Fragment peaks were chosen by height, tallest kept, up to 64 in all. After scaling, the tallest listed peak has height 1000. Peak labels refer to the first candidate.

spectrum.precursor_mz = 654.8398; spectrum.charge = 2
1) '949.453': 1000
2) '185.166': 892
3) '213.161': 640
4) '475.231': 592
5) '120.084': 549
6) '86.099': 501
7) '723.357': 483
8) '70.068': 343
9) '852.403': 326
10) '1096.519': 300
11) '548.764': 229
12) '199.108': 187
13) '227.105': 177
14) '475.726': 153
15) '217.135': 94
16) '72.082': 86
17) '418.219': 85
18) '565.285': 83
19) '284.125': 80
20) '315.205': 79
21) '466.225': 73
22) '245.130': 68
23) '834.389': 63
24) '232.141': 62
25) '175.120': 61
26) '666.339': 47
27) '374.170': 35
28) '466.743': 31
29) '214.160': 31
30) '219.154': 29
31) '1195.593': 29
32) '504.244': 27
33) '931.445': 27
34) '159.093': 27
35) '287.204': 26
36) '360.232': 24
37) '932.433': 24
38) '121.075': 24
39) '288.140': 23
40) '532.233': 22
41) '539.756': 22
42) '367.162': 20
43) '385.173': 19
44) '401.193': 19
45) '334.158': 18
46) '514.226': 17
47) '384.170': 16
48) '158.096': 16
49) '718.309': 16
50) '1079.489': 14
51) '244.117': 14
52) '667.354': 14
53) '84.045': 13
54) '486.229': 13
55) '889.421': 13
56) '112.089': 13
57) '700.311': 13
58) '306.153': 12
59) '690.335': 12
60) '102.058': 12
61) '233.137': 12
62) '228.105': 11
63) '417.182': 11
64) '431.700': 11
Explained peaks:
ion	m/z
y1	175.12
y2	232.14
y3	418.22
y4	565.29
y5	666.34
y6	723.36
y7	852.40
y8	949.45
y8 2+	475.23
y9	1096.52
y9 2+	548.76
y10	1195.59
b2	213.16
b3	360.23
y1-NH3	158.10
y3-NH3	401.19
y7-H2O	834.39
y8-H2O	931.45
y8-NH3	932.43
y8-H2O 2+	466.23
y9-NH3	1079.49
y9-H2O 2+	539.76
a2	185.17
int PE-CO	199.11
int FP-CO	217.14
int PE	227.11
int FP	245.13
int PEG	284.13
int FW	334.16
int FPE	374.17
int PEGT	385.17
immonium V	72.08
immonium E-H2O	84.05
immonium L/I	86.10
immonium E	102.06
immonium R-NH3	112.09
immonium F	120.08
immonium W	159.09
int PE M+1	228.11
y8 2+ M+1	475.73
y5 M+1	667.35
ID: IVFPEGTFWGR (confidence 99%)
Molecular formula: C64H89N15O15
Calculated mass: 1307.6663 Da
Precursor mass error: -0.9 ppm
Bonds covered: 10 of 10
Precursor neutral mass: 1307.665 Da
Residues whose order the peaks leave open: none

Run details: The sample material stems from Apis mellifera. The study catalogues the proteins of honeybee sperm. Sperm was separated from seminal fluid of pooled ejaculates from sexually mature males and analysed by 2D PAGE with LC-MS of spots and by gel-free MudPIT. Sample conditions: material: sperm; time: adult male, 2-3 weeks after emergence; method: MudPIT, strong cation exchange then C18, Agilent QTOF. Proteins were cut into peptides with trypsin.